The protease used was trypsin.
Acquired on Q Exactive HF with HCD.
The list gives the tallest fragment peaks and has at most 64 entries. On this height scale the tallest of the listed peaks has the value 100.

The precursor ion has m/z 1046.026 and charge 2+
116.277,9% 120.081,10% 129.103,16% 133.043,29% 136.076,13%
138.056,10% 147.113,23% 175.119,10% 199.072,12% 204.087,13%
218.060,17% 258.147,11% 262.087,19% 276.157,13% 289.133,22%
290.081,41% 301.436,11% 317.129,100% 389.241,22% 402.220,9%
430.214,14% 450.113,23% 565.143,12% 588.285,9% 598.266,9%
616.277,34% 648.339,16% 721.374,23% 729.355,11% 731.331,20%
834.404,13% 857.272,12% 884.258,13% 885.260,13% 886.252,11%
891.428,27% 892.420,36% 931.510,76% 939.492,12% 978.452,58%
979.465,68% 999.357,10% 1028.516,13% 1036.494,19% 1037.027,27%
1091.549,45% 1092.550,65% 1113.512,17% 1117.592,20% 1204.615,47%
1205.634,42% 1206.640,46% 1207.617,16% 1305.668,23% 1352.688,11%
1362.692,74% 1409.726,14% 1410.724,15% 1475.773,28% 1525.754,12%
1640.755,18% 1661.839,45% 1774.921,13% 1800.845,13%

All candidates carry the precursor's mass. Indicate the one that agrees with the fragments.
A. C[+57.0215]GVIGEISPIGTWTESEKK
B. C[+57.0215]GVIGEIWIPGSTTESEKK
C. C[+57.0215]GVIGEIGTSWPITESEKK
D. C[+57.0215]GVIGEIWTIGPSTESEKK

C - C[+57.0215]GVIGEIGTSWPITESEKK.

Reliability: 95%
Annotation: 147.113 y1 | 721.374 y6 | 931.510 y8 | 1117.592 y9 | 1204.615 y10 | 1305.668 y11 | 1362.692 y12 | 1475.773 y13 | 1661.839 y15 | 1774.921 y16 | 218.060 b2 | 317.129 b3 | 430.214 b4 | 616.277 b6 | 729.355 b7 | 129.103 y1-H2O | 598.266 b6-H2O | 133.043 a1 | 289.133 a3 | 402.220 a4 | 588.285 a6 | 1037.027 prec-H2O++ | 258.147 internal-EK